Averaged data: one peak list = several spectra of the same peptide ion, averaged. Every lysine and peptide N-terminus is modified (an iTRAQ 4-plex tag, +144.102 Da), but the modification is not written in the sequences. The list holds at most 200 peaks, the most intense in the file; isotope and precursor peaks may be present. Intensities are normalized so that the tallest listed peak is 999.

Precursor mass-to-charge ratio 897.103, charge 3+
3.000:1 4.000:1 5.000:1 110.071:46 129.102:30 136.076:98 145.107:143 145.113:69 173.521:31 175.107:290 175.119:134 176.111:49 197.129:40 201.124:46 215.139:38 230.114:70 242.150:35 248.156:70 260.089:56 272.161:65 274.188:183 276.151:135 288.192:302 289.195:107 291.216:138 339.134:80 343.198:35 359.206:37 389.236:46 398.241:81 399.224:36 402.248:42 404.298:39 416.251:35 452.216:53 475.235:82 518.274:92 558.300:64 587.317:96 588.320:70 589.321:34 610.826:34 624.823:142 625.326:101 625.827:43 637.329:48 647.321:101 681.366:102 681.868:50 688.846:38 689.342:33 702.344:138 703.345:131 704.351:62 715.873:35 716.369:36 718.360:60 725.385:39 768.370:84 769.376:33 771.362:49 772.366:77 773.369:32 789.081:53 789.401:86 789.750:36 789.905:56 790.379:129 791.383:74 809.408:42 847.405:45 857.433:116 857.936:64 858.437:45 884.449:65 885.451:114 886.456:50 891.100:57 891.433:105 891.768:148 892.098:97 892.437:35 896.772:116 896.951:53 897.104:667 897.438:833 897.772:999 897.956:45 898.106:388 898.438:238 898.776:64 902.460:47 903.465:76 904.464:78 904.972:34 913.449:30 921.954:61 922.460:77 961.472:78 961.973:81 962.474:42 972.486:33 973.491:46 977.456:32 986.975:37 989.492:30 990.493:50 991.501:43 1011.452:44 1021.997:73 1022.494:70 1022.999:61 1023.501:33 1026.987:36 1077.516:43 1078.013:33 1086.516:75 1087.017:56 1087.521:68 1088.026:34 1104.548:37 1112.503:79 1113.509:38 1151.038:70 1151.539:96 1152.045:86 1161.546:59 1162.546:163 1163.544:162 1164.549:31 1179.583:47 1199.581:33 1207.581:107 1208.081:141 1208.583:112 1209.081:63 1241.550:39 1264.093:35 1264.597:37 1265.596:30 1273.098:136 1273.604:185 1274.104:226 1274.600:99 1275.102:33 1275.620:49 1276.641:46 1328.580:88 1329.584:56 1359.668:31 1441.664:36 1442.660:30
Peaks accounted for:
m/z 145.107: intact tag
m/z 175.119: y1
m/z 248.156: a1
m/z 274.188: y2
m/z 276.151: b1
m/z 389.236: b2
m/z 518.274: b3
m/z 624.823: b8^2
m/z 625.326: b8^2 isotope
m/z 625.827: b8^2 2nd isotope
m/z 637.329: y5
m/z 647.321: b4
m/z 681.366: b9^2
m/z 681.868: b9^2 isotope
m/z 715.873: b10-18^2
m/z 716.369: b10-17^2
m/z 718.360: b5
m/z 768.370: y6
m/z 769.376: y6 isotope
m/z 789.401: b11^2
m/z 789.905: b11^2 isotope
m/z 847.405: b6
m/z 857.433: y13^2
m/z 857.936: y13^2 isotope
m/z 858.437: y13^2 2nd isotope
m/z 891.100: precursor-18^3
m/z 891.433: precursor-17^3
m/z 891.768: precursor-17^3 isotope
m/z 892.098: precursor-17^3 2nd isotope
m/z 892.437: precursor-17^3 3rd isotope
m/z 897.104: precursor^3
m/z 897.438: precursor^3 isotope
m/z 897.772: precursor^3 2nd isotope
m/z 898.106: precursor^3 3rd isotope
m/z 913.449: y14-17^2
m/z 921.954: y14^2
m/z 922.460: y14^2 isotope
m/z 961.472: b14^2
m/z 961.973: b14^2 isotope
m/z 962.474: b14^2 2nd isotope
m/z 1011.452: y8
m/z 1021.997: y16^2
m/z 1022.494: y16^2 isotope
m/z 1022.999: y16^2 2nd isotope
m/z 1023.501: y16^2 3rd isotope
m/z 1026.987: b15^2
m/z 1077.516: y17-18^2
m/z 1078.013: y17-18^2 isotope
m/z 1086.516: y17^2
m/z 1087.017: y17^2 isotope
m/z 1087.521: y17^2 2nd isotope
m/z 1088.026: y17^2 3rd isotope
m/z 1112.503: y9
m/z 1113.509: y9 isotope
m/z 1151.038: y18^2
m/z 1151.539: y18^2 isotope
m/z 1152.045: y18^2 2nd isotope
m/z 1207.581: y19^2
m/z 1208.081: y19^2 isotope
m/z 1208.583: y19^2 2nd isotope
m/z 1209.081: y19^2 3rd isotope
m/z 1241.550: y10
m/z 1328.580: y11
m/z 1329.584: y11 isotope
m/z 1441.664: y12
m/z 1442.660: y12 isotope
Putative peptide: MLEEAEEKLSETNEMFSEVR [0.99]
PTMs: only the fixed ones | Molecular formula: C108[13C]6H185N27[15N]2O41S2 | Monoisotopic mass: 2688.2866 Da | Intensity explained: 55% | Bonds covered: 16 of 19 | Residues whose order the peaks leave open: N13-E14, F16-E18

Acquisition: The sample was obtained from Plasmodium falciparum. How were the ions fragmented? By HCD.